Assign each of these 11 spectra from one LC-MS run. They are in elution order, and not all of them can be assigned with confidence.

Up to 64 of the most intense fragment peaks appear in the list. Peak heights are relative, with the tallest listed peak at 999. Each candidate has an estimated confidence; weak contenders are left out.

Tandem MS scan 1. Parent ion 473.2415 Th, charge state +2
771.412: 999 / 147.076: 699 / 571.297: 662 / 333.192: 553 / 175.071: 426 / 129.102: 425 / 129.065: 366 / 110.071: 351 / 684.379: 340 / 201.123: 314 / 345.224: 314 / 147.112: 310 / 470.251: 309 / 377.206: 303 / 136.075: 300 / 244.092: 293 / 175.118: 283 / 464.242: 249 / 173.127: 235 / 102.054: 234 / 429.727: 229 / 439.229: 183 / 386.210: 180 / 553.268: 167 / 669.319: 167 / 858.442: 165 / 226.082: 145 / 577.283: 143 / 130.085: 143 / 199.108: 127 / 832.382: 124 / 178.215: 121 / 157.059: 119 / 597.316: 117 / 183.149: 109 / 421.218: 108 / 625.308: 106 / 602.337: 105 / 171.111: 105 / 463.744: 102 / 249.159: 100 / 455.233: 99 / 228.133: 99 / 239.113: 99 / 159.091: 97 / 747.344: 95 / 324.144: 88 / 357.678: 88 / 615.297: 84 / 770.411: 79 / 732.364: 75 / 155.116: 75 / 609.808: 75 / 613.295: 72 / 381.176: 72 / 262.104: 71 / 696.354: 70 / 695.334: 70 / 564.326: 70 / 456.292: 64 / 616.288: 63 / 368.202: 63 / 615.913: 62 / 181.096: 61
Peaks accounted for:
mz,ion
110.071,immonium H
129.102,y1-H2O
130.085,y1-NH3
147.076,a2
147.112,y1
157.059,b2-H2O
159.091,immonium W
173.127,int(SL-CO)
175.071,b2
201.123,int(SL)
239.113,int(TH)
244.092,b3-H2O
262.104,b3
324.144,int(HW)
333.192,y2
377.206,y6-H2O²⁺
386.210,y6²⁺
421.218,y7-NH3²⁺
429.727,y7²⁺
439.229,int(SLTH)
464.242,prec-H2O²⁺
470.251,y3
571.297,y4
613.295,b6
684.379,y5
771.412,y6
858.442,y7
Plausible peptides:
* SSSLTHWK [very strong]
Modifications: none | Calculated monoisotopic mass: 944.4716 Da | Cleavages seen: 7 of 7 | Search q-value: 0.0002 | Source protein: Ragulator complex protein LAMTOR1 (LAMTOR1, Q6IAA8) | Position in protein: 96-103 | Protein's organism: Homo sapiens

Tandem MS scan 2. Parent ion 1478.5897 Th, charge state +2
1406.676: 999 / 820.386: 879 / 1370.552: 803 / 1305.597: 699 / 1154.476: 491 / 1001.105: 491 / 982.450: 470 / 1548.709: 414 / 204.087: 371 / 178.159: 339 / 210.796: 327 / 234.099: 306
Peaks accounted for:
mz,ion
820.386,y7
1154.476,y10
1370.552,y12
Plausible peptides:
* SSSSASSEASETC(cam)QSVSEC(cam)SSPTSDWSK as its M+1 isotope [weak]

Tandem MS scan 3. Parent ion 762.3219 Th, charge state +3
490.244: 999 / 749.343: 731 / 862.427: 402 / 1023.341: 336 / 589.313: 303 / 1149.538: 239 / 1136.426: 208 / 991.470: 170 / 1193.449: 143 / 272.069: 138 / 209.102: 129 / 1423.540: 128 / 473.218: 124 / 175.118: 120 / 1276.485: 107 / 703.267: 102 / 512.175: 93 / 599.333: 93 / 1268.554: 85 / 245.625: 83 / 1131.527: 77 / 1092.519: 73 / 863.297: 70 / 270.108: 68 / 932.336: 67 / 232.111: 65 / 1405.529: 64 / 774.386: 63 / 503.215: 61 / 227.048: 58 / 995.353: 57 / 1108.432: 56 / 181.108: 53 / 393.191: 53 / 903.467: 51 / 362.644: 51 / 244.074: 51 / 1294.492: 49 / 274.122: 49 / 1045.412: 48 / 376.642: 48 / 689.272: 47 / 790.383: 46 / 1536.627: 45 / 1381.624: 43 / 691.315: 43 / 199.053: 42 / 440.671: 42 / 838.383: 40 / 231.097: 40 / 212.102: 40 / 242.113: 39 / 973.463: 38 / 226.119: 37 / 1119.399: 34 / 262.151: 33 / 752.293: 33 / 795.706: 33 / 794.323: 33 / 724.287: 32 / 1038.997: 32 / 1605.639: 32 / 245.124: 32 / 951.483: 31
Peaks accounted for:
mz,ion
175.118,y1
212.102,int(PN)
231.097,int(TE)
244.074,a2
245.124,y2-NH3
245.625,y4²⁺
262.151,y2
272.069,b2
274.122,int(C(cam)L)
393.191,y3
473.218,y4-NH3
490.244,y4
512.175,b8²⁺
589.313,y5
703.267,b12-H2O²⁺
749.343,y6
862.427,y7
973.463,y8-H2O
991.470,y8
1023.341,b8
1092.519,y9
1108.432,a9
1119.399,b9-NH3
1131.527,y10-H2O
1136.426,b9
1149.538,y10
1193.449,b10
1276.485,b11-H2O
1294.492,b11
1405.529,b12-H2O
1423.540,b12
1536.627,b13
Plausible peptides:
* C(cam)Q(-nh3)PNEHNC(cam)LGTELC(cam)VPMSR [weak]
* C(cam)QPNEHN(-nh3)C(cam)LGTELC(cam)VPMSR [very weak]
* C(cam)QPN(-nh3)EHNC(cam)LGTELC(cam)VPMSR [very weak]
Localization is not certain.

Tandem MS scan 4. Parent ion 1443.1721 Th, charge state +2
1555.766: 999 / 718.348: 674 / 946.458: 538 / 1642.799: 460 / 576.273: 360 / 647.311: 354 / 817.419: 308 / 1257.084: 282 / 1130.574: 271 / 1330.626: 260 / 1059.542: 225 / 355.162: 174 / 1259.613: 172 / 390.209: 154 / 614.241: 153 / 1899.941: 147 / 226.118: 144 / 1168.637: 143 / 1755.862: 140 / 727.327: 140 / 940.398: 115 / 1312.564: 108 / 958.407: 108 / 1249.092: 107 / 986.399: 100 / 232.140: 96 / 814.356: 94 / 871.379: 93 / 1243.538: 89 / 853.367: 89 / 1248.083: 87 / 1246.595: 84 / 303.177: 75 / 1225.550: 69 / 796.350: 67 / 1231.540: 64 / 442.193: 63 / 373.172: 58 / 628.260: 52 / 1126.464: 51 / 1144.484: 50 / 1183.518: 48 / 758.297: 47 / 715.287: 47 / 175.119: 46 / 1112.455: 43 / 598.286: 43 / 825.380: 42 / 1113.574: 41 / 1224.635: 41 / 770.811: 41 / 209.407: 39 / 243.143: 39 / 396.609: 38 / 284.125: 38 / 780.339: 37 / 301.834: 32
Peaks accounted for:
mz,ion
175.119,y1
226.118,b3-H2O
232.140,y2
284.125,int(GEP)
303.177,y3
355.162,b4-H2O
373.172,b4
390.209,y4
442.193,int(PQQ(deam)S)
576.273,y6
598.286,b6
614.241,int(PQQ(deam)SGD)
647.311,y7
718.348,y8
727.327,b7
796.350,b8-H2O
814.356,b8
817.419,y9
853.367,b9-H2O
871.379,b9
946.458,y10
958.407,a10
986.399,b10
1059.542,y11
1112.455,b12-H2O
1130.574,y12
1243.538,b13
1248.083,y26-H2O²⁺
1257.084,y26²⁺
1259.613,y13
1312.564,b14-H2O
1555.766,y16
1642.799,y17
1899.941,y20
Plausible peptides:
* VSGEPQQ(deam)SGDGSLSPQAEAIEVAAGESAGR [strong]
* VSGEPQ(deam)QSGDGSLSPQAEAIEVAAGESAGR [very weak]
Localization is not certain.
Modifications: deamidation on Q7 | Calculated monoisotopic mass: 2884.3323 Da | Cleavages seen: 20 of 29 | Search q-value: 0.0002 | Source protein: Chloride intracellular channel protein 6 (CLIC6, Q96NY7) | Position in protein: 292-321 | Protein's organism: Homo sapiens

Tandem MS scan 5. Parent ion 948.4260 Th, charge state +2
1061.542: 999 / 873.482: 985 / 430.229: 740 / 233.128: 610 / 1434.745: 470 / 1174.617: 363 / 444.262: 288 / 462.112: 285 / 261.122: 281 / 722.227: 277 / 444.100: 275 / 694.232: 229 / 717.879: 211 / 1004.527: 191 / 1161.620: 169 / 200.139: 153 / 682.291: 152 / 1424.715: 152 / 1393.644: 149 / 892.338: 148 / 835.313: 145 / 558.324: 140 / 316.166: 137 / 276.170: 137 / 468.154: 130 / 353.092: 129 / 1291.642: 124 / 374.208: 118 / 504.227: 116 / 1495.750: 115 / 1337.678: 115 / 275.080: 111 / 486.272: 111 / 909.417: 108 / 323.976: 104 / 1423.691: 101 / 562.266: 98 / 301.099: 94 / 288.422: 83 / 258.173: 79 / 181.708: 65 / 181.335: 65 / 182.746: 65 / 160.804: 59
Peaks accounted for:
mz,ion
233.128,int(PY-CO)
261.122,int(PY)
276.170,int(FK)
316.166,int(PAF)
374.208,int(PYL)
430.229,y4
444.100,b4-H2O
444.262,int(PAFK)
462.112,b4
558.324,y5
562.266,int(PYLGM)
694.232,a6
717.879,y13²⁺
722.227,b6
835.313,b7
873.482,y8
892.338,b8
1004.527,y9
1061.542,y10
1174.617,y11
1337.678,y12
1434.745,y13
Plausible peptides:
* C(pyrocam)ASC(cam)PYLGMPAFKPGEK [moderate]

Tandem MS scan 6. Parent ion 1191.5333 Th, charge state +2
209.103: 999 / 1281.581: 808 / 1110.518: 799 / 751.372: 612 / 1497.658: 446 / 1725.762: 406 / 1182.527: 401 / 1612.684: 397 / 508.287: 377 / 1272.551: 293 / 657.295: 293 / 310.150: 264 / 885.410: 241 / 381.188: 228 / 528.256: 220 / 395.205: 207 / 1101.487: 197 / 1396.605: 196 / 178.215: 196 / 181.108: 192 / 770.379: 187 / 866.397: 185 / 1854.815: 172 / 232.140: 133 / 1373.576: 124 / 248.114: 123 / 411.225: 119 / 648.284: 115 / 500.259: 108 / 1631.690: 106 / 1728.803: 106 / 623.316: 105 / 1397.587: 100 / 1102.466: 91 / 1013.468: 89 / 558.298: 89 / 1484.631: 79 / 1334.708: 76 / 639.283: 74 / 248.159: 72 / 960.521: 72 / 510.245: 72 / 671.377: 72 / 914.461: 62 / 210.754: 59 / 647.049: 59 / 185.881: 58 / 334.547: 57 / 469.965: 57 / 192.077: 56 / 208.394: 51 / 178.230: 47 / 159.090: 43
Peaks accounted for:
mz,ion
181.108,a2
209.103,b2
232.140,y2
310.150,b3
381.188,b4
395.205,y3
500.259,a5
508.287,y4
510.245,b5-H2O
528.256,b5
623.316,y5
639.283,b6-H2O
657.295,b6
751.372,y6
770.379,b7
866.397,y7
885.410,b8
1013.468,y8
1101.487,b10
1110.518,y9
1182.527,prec-H2O²⁺
1272.551,b12
1281.581,y11
1396.605,y12
1497.658,y13
1612.684,y14
1631.690,b15
1725.762,y15
1854.815,y16
Plausible peptides:
* HATAFELDTDGNPFDQDIYGR [very strong]
Modifications: none | Calculated monoisotopic mass: 2381.0560 Da | Cleavages seen: 17 of 20 | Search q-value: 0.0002 | Source protein: Serpin H1 (SERPINH1, P50454) | Position in protein: 353-373 | Protein's organism: Homo sapiens

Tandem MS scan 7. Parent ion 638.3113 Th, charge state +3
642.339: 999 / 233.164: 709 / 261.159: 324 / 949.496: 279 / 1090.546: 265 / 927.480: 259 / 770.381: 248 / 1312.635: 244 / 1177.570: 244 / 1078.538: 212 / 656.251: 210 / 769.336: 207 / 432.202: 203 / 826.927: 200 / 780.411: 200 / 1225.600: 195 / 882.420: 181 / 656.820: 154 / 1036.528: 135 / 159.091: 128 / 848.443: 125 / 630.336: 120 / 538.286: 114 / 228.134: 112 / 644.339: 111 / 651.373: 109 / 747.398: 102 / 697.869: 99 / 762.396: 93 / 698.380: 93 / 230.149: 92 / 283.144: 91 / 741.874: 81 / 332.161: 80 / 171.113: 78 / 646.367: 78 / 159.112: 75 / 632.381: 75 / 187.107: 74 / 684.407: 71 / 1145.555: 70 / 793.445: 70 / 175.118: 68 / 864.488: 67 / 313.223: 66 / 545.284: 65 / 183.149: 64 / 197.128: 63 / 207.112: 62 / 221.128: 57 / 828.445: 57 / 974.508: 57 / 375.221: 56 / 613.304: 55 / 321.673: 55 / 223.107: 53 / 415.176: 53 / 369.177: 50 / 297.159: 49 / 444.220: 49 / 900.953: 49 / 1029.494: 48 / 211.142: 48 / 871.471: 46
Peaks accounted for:
mz,ion
175.118,y1
321.673,y5²⁺
415.176,y3-NH3
432.202,y3
545.284,y4
642.339,y5
656.251,b5
697.869,y11²⁺
762.396,y12²⁺
769.336,b6
871.471,y7
882.420,b7
Plausible peptides:
* C(pyrocam)FVEHILC(cam)TKPLPC(cam)R [moderate]

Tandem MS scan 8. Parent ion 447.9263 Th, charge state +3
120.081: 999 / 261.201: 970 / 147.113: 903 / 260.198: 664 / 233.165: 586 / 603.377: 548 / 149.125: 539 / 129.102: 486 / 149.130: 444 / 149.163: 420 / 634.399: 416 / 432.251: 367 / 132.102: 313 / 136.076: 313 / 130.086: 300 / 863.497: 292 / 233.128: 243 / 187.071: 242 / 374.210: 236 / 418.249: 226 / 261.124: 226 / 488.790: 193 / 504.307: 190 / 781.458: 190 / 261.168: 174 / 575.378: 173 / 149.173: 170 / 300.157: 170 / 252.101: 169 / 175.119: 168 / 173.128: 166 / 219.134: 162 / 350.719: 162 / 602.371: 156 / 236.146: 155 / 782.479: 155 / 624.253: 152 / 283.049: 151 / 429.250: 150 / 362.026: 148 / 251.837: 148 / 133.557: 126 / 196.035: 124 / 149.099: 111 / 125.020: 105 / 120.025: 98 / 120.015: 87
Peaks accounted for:
mz,ion
120.081,immonium F
132.102,y1
136.076,immonium Y
175.119,b3-H2O²⁺
219.134,y2
350.719,b6²⁺
374.210,int(PYL)
432.251,b7²⁺
488.790,b8²⁺
504.307,b4
575.378,a5
603.377,b5
863.497,b7
Plausible peptides:
* LRPHVPYLFSL [very strong]
Modifications: none | Calculated monoisotopic mass: 1340.7605 Da | Cleavages seen: 7 of 10 | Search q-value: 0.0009 | Source protein: Monocarboxylate transporter 3 (SLC16A8, O95907) | Position in protein: 315-325 | Protein's organism: Homo sapiens

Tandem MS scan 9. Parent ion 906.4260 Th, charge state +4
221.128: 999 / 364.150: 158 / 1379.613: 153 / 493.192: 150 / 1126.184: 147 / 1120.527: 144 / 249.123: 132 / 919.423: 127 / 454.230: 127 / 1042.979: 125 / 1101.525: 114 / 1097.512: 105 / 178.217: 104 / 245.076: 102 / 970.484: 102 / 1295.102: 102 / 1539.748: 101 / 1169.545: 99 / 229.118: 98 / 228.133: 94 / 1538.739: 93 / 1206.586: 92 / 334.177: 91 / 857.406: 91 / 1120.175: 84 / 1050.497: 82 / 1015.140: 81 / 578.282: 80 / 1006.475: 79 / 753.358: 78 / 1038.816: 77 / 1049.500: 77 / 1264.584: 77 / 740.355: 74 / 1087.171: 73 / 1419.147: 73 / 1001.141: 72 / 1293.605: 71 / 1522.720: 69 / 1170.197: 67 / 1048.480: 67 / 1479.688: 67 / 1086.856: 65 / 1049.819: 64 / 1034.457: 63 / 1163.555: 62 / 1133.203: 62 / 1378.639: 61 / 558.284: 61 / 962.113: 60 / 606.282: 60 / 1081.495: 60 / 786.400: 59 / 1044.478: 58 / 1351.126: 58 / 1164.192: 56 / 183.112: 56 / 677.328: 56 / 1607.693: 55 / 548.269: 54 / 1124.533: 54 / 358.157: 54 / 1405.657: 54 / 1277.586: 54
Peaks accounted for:
mz,ion
221.128,a2
228.133,y2-H2O
229.118,y2-NH3
249.123,b2
358.157,int(DEI)
364.150,b3
454.230,int(PLGAD)
493.192,b4
578.282,a5
606.282,b5
753.358,int(PEELFH)
786.400,y8
1006.475,y29³⁺
1034.457,b20-NH3²⁺
1042.979,b20²⁺
1049.500,y19²⁺
1087.171,y31³⁺
1097.512,b31³⁺
1124.533,b10
1419.147,b26²⁺
1538.739,y14
1539.748,y14 13C
Plausible peptides:
* TFDEIASGFRQ(deam)GGASQSDKTPEELFHPLGADSQV [weak]
* TFDEIASGFRQGGASQ(deam)SDKTPEELFHPLGADSQV [very weak]
Localization is not certain.

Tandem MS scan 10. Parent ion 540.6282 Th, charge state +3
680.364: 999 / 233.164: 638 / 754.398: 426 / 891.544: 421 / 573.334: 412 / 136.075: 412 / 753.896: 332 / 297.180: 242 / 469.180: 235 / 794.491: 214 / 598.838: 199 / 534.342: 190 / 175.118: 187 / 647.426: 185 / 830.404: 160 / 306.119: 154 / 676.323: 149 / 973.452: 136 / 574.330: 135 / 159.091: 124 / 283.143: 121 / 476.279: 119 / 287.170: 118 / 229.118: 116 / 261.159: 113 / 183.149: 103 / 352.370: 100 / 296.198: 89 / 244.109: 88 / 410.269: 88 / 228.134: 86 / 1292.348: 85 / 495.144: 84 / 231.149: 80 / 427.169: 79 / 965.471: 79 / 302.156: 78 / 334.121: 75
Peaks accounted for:
mz,ion
136.075,immonium Y
175.118,y1
233.164,a2
261.159,b2
306.119,int(AD(-h2o)H)
469.180,int(YAD(-h2o)H)
534.342,y4
598.838,y10²⁺
647.426,y5
680.364,y11²⁺
753.896,y12²⁺
754.398,y12²⁺ 13C
794.491,y6
891.544,y7
973.452,b8
Plausible peptides:
* LFYAD(-h2o)HPFIFLVR [strong]
Modifications: dehydration on D5 | Calculated monoisotopic mass: 1618.8660 Da | Cleavages seen: 8 of 12 | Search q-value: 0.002 | Source protein: Serpin H1 (SERPINH1, P50454) | Position in protein: 381-393 | Protein's organism: Homo sapiens

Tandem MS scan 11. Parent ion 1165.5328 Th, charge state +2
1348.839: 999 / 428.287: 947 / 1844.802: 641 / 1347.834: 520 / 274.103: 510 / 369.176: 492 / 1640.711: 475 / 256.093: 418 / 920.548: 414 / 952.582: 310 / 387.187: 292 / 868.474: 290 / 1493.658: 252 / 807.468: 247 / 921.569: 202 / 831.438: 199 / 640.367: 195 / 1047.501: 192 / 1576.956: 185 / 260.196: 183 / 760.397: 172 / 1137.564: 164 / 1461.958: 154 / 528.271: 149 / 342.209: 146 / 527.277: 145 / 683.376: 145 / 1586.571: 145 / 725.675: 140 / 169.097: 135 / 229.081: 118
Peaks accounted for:
mz,ion
256.093,b3-H2O
260.196,y2
274.103,b3
369.176,b4-H2O
387.187,b4
760.397,y6
831.438,y7
1047.501,y9
1493.658,y13
1640.711,y14
1844.802,y16
Plausible peptides:
* DASIVGFFD(-h2o)DSFSEAHSEFLK [very weak]
* DASIVGFFDD(-h2o)SFSEAHSEFLK [very weak]
Localization is not certain.

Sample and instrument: The sample comes from Homo sapiens. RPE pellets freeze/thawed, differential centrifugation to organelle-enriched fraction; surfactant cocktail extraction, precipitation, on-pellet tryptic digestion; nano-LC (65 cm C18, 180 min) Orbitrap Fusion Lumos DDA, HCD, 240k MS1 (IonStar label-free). The protease here was trypsin. Instrument of acquisition: Orbitrap Fusion Lumos.